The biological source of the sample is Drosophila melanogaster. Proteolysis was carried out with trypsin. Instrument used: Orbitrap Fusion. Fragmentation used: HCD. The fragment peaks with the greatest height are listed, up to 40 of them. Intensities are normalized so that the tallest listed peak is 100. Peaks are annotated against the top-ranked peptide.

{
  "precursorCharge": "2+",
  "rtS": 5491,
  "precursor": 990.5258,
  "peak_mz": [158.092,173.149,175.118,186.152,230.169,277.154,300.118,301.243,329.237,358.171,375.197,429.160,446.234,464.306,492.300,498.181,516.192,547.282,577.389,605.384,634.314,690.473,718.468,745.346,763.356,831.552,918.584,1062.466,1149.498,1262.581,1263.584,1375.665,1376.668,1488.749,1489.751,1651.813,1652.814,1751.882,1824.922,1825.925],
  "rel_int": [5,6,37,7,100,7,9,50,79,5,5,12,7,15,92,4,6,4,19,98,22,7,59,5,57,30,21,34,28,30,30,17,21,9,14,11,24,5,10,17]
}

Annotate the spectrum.
* 175.118 = y(1)
* 375.197 = y(3)
* 446.234 = y(4)
* 547.282 = y(5)
* 634.314 = y(6)
* 763.356 = y(7)
* 1062.466 = y(10)
* 1149.498 = y(11)
* 1262.581 = y(12)
* 1375.665 = y(13)
* 1488.749 = y(14)
* 1651.813 = y(15)
* 329.237 = b(1)
* 492.300 = b(2)
* 605.384 = b(3)
* 718.468 = b(4)
* 831.552 = b(5)
* 918.584 = b(6)
* 158.092 = y(1)-NH3
* 358.171 = y(3)-NH3
* 745.346 = y(7)-H2O
* 301.243 = a(1)
* 464.306 = a(2)
* 577.389 = a(3)
* 690.473 = a(4)
* 277.154 = internal YL
* 300.118 = internal PSD
* 429.160 = internal PSDE
* 516.192 = internal PSDES
* 230.169 = tag ion
* 1263.584 = y(12)+i
* 1376.668 = y(13)+i
* 1489.751 = y(14)+i

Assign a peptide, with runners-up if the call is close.
(tmt)-VYLILSPSDESTAAER, 0.99